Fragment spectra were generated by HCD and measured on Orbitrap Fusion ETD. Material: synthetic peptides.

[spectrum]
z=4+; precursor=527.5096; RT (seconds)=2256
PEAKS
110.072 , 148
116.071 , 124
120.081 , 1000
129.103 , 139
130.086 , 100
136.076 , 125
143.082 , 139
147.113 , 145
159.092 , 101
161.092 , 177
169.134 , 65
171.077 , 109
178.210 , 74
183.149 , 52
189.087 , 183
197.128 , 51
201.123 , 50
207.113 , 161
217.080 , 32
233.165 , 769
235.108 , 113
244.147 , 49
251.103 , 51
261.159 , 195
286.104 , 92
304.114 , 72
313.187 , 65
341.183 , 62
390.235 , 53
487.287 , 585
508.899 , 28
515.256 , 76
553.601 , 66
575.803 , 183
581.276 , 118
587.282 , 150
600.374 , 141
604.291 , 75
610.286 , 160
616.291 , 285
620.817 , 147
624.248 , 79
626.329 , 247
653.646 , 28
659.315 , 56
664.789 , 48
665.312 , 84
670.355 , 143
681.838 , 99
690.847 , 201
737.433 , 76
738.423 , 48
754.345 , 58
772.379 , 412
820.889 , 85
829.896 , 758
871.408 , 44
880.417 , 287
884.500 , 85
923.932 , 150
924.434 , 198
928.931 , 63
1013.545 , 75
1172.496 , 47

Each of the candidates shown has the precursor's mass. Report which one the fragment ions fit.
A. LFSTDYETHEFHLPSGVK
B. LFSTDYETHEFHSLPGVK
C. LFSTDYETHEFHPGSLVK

LFSTDYETHEFHLPSGVK, labeled A.

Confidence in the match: 99%
Labelled peaks:
H immonium: 110.072
F immonium: 120.081
y1-H2O: 129.103
y1-NH3: 130.086
Y immonium: 136.076
y1: 147.113
int ST-CO: 161.092
int ST-H2O: 171.077
int ST: 189.087
int FS-CO: 207.113
int TD: 217.080
a2: 233.165
int FS: 235.108
y5²⁺: 244.147
b2: 261.159
int STD-H2O: 286.104
int STD: 304.114
int PSGV: 341.183
y4: 390.235
y5: 487.287
y13³⁺: 515.256
y14³⁺: 553.601
y10²⁺: 575.803
y15³⁺: 587.282
y6: 600.374
y16³⁺: 616.291
y11²⁺: 626.329
y17³⁺: 665.312
y12-H2O²⁺: 681.838
y12²⁺: 690.847
y7: 737.433
y13²⁺: 772.379
y14-H2O²⁺: 820.889
y14²⁺: 829.896
y15-H2O²⁺: 871.408
y15²⁺: 880.417
y8: 884.500
y16²⁺: 923.932
y16²⁺ isotope: 924.434
y9: 1013.545